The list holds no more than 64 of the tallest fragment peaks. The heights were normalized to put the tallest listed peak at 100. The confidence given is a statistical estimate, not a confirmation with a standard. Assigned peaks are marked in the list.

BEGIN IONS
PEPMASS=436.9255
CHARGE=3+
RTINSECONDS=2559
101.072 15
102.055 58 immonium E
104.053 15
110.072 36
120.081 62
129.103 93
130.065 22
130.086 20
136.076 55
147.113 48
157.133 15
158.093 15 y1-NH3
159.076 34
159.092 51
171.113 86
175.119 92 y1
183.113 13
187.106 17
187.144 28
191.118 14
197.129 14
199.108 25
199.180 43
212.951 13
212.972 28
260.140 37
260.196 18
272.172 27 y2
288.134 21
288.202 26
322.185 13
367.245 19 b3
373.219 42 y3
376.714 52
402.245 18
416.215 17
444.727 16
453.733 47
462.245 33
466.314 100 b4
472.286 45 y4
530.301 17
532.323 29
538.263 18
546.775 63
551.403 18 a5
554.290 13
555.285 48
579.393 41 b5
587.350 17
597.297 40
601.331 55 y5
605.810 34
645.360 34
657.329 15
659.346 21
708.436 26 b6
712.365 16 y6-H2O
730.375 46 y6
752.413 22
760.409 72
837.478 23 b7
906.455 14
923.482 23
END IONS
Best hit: RPLVIEEVTPR
Confidence: 99%
Elemental formula: C58H101N17O17 | Precursor mass error: -1.1 ppm

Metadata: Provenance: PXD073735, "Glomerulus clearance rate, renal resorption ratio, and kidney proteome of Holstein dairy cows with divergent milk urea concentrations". Taxon: Bos taurus. Sample conditions: strain: German Holstein; material: kidney cortex and medulla; medium: total mixed ration, 15% crude protein. Proteolysis was carried out with trypsin. Measurements were performed with Q Exactive HF as the instrument.